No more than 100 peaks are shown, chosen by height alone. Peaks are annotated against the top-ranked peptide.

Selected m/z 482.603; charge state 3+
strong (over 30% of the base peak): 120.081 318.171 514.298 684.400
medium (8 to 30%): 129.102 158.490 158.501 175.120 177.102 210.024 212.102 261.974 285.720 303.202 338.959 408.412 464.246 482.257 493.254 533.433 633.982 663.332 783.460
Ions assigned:
- y3, 303.20
- y5, 514.30
- y7, 684.40
- y8, 783.46
- b6, 663.33
- y1-H2O, 129.10
- a2, 177.10
- internal-PN, 212.10
- Imm-F, 120.08
Interpretation: GFKC[+57.0215]GIVGLPNVGK (confidence 0.90)
Modifications: carbamidomethylation on C4; Theoretical neutral mass: 1444.7861 Da; Share of listed intensity explained: 53%; Bond coverage: 4 of 13; Source protein: Ribosome-binding ATPase YchF (ychF, P0ABU3); Protein positions: 2-15; Species: Escherichia coli; Neutral mass: 1444.787 Da; Order taken from the database: G1-I6, G8-L9, P10-N11, V12-K14

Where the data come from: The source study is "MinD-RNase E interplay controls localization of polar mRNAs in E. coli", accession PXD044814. organism=Escherichia coli. Recorded for this sample: strain: chi1488 (minicell-producing); material: minicells (cell poles); extract: anti-GFP pull-down of MS2-GFP-bound RNA, on-bead tryptic digest. The proteins underwent trypsin digestion. Analysis was carried out on Q Exactive Plus. Processing: isotope clusters collapsed and converted to charge 1; other peaks left as measured.